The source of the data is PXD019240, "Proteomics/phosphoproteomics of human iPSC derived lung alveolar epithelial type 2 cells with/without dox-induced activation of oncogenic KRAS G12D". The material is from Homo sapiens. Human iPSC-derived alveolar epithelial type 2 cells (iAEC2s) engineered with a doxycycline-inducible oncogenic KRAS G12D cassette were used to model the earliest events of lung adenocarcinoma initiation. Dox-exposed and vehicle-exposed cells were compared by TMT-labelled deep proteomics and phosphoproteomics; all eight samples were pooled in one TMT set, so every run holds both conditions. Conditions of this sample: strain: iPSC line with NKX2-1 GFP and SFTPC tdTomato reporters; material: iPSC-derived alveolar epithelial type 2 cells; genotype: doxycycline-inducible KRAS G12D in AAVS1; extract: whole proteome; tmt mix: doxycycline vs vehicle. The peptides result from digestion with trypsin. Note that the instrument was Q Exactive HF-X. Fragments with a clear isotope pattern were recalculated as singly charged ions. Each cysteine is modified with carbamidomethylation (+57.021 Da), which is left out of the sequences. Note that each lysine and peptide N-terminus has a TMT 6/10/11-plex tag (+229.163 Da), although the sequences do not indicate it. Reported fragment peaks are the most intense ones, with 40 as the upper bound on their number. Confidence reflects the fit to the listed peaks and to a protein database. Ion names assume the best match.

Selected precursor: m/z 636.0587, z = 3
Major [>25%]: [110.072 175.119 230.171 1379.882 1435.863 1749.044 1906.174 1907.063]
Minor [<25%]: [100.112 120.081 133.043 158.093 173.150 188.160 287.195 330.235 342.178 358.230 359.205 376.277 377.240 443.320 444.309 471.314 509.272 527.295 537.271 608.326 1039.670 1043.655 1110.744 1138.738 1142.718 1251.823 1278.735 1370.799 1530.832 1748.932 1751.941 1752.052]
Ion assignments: 175.119: y1 +R; 359.205: y3 +PS; 527.295: y5 +PA; 1435.863: y12; 287.195: b1 +G; 358.230: b2 +A; 471.314: b3 +L; 1039.670: b7; 1138.738: b8 +V; 1251.823: b9 +L; 1379.882: b10 +Q; 158.093: y1-NH3; 342.178: y3-NH3; 330.235: a2; 443.320: a3; 1110.744: a8; 1906.174: p; 230.171: tag ion
Rank 1: GALPGKGVLQPAPSR
Match confidence: 99%
Lower-ranked matches: none in contention
Molecular formula: C80[13C]8H150N22[15N]2O22
Bond coverage: 9 of 14
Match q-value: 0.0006
Residues the ladder does not order: P4-G7, P11-A12, P13-S14